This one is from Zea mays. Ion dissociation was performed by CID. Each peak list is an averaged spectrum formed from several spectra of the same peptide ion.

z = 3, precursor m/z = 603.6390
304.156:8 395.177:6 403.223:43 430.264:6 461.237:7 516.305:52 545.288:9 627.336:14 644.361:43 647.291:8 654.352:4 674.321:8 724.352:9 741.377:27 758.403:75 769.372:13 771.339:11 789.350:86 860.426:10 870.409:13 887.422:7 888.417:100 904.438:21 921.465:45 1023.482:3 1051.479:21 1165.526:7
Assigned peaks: 304.156 is y(2) +ER; 403.223 is y(3) +V; 516.305 is y(4) +L; 644.361 is y(5) +Q; 758.403 is y(6) +N; 921.465 is y(7) +Y; 461.237 is y(7)^2; 430.264 is b(4); 545.288 is b(5) +D; 674.321 is b(6) +E; 789.350 is b(7) +D; 395.177 is b(7)^2; 888.417 is b(8) +V; 1051.479 is b(9) +Y; 1165.526 is b(10) +N; 647.291 is b(11)^2 +Q; 627.336 is y(5)-NH3; 741.377 is y(6)-NH3; 904.438 is y(7)-NH3; 771.339 is b(7)-H2O; 870.409 is b(8)-H2O; 860.426 is a(8); 1023.482 is a(9)
Top candidate: KTSIDEDVYNQLVER
Estimated confidence: confident, 99%
Competing matches: none
Modifications: none | Molecular formula: C77H125N21O29 | Share of listed intensity explained: 95% | Cleavages seen: 10 of 14 | Residues whose order the peaks leave open: K1-I4, E14-R15